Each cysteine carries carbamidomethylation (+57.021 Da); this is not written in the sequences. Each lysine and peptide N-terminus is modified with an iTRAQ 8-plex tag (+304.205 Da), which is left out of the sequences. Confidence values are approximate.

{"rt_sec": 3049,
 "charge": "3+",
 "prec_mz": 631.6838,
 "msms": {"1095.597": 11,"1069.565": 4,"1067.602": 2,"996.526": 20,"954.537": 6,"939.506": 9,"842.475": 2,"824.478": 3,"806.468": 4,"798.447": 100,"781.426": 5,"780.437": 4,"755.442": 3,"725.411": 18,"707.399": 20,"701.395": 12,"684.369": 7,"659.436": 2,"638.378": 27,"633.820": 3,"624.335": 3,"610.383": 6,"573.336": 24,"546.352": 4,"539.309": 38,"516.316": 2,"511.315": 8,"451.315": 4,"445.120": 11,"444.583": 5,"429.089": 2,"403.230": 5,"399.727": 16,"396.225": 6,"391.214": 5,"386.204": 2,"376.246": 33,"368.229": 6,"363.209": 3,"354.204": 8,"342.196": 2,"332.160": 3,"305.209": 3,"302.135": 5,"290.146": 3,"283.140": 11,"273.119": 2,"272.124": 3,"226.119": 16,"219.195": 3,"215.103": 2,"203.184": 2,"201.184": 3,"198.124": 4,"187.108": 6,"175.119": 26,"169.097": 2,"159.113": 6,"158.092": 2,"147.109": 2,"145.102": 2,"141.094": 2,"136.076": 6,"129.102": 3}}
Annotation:
ion	m/z
y7	798.447
b2	539.309
b1	376.246
b3	638.378
y1	175.119
y5	573.336
b4-H2O	707.399
b7	996.526
b4	725.411
int PQ	226.119
y7^2	399.727
y6	701.395
int PQG	283.140
b8	1095.597
b6	939.506
a2	511.315
y6-NH3	684.369
y9	954.537
imm(Y)	136.076
int PQGI	396.225
int VS	187.108
int VS-CO	159.113
a3	610.383
y3	403.230
y7-NH3	781.426
y7-NH3^2	391.214
int SVD	302.135
y10	1069.565
int PQ-CO	198.124
y7-H2O	780.437
b5-H2O	806.468
b5	824.478
tag ion	305.209
int PQGILD	624.335
y2	290.146
int VDG	272.124
y3-NH3	386.204
y6-H2O^2	342.196
y2-NH3	273.119
int VS-H2O	169.097
int VD	215.103
a8	1067.602
y4	516.316
y1-NH3	158.092
Peptide call: AYVSVDGVPQGILDR
Estimated probability: 0.99
Also possible: none close
PTMs: only the fixed ones
Mass error: -0.8 ppm
Matched intensity: 87%
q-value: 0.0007
Precursor neutral mass: 1892.030 Da
Order taken from the database: none

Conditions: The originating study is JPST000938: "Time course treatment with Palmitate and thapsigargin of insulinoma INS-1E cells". Source species: Rattus rattus. Conditions of this sample: material: INS-1E insulinoma cells; strain: INS-1E. Proteins were proteolysed with trypsin. Acquired on LTQ Orbitrap Velos with HCD.